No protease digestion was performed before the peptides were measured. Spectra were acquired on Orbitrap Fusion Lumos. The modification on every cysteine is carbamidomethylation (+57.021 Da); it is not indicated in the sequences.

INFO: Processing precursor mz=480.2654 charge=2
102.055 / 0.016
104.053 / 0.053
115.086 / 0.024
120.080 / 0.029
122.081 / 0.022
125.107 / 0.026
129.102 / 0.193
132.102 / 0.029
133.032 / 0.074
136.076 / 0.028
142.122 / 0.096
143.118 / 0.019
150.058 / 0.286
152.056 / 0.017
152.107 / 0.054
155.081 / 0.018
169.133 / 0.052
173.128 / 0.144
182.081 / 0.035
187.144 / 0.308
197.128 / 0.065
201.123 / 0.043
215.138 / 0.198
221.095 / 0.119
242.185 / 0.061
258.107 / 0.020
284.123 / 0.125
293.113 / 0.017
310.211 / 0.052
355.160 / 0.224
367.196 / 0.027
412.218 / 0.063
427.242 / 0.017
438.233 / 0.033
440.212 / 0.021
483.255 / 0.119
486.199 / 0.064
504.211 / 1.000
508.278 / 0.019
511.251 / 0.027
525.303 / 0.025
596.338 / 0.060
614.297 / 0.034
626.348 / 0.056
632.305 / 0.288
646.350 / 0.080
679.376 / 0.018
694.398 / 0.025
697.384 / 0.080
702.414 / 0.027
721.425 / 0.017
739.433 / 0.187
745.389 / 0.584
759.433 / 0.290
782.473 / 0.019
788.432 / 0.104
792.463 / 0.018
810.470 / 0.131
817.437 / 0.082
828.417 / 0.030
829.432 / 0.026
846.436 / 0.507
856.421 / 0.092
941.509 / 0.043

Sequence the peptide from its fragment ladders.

Neutral mass 958.516 Da (precursor m/z 480.2654, 2+).

y ions: C-terminus first, starting mass water plus a proton (19.018):
y1 150.058: +131.040 = M
y2 221.095: +71.037 = A
y ion 504.211: +283.116 = a gap that could be P + W
y ion 632.305: +128.094 = K
y ion 745.389: +113.084 = L/I
y ion 846.436: +101.047 = T
MH+ minus the last y ion: 113.09 = L/I

We read the b series from the N-terminus, starting from a proton (1.007):
b2 215.138: +214.131 = a gap that could be L/I + T
b ion 739.433: +524.295 = an unassigned stretch
b ion 810.470: +71.037 = A
From the end of the b ladder to the whole peptide (MH+, less water): 131.04 = M

Reading, N- to C-terminus: LTLK<283.116>AM (unresolved stretches are given as masses). I and L are not distinguished.

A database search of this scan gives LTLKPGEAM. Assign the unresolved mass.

PGE accounts for the 283.116 gap (calc. 283.117).
Calculated mass 958.516 Da; observed 958.516 Da.

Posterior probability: 99%
Peak identities: 102.055 is imm(E) | 104.053 is imm(M) | 150.058 is y1+ | 155.081 is int PG | 187.144 is a2+ | 197.128 is b2-H2O+ | 215.138 is b2+ | 221.095 is y2+ | 242.185 is int LK | 258.107 is int GEA | 284.123 is int PGE | 310.211 is b3-H2O+ | 355.160 is int PGEA | 412.218 is int KPGE | 486.199 is y5-H2O+ | 504.211 is y5+ | 614.297 is y6-H2O+ | 632.305 is y6+ | 721.425 is b7-H2O+ | 739.433 is b7+ | 745.389 is y7+ | 782.473 is a8+ | 792.463 is b8-H2O+ | 810.470 is b8+ | 846.436 is y8+